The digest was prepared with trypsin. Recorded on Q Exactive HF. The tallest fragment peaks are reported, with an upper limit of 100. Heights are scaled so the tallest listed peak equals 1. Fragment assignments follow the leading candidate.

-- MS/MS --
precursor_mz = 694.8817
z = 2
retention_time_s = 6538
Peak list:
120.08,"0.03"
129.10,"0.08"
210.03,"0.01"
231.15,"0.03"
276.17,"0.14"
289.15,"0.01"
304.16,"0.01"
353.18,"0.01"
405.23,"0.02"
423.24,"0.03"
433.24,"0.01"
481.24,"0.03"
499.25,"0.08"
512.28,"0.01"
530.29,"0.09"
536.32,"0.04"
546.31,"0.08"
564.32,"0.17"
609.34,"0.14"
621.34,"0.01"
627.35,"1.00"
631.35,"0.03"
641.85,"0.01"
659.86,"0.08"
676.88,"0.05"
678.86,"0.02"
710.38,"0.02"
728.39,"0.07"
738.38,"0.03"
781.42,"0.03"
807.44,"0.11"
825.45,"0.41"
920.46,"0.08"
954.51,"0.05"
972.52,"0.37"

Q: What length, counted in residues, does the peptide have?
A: Peptide length = 12 residues.

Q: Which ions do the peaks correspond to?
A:
m/z 627.35: y6
m/z 825.45: y8
m/z 972.52: y9
m/z 564.32: b4
m/z 609.34: y6-18
m/z 276.17: FK internal
m/z 807.44: y8-18
m/z 530.29: y5
m/z 546.31: b4-18
m/z 129.10: y1-18
m/z 728.39: y7
m/z 954.51: y9-18
m/z 536.32: a4
m/z 120.08: Imm-F
m/z 481.24: PPGTQ internal
m/z 423.24: FKF internal
m/z 710.38: y7-18
m/z 512.28: y5-18
m/z 433.24: y4
m/z 353.18: TPPG internal
m/z 289.15: b2

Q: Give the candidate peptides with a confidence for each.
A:
* [Acetyl]-VFKFPTPPGTQK: 99%

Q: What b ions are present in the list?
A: b2 and b4.

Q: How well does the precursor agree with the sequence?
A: theoretical_mz=694.8823; error=-0.8 ppm.

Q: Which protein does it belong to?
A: Chlorophyll a-b binding protein CP29 (Lhcb4, Q93WD2), residues 2 to 13.

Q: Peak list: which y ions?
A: y4, y5, y6, y7, y8 and y9.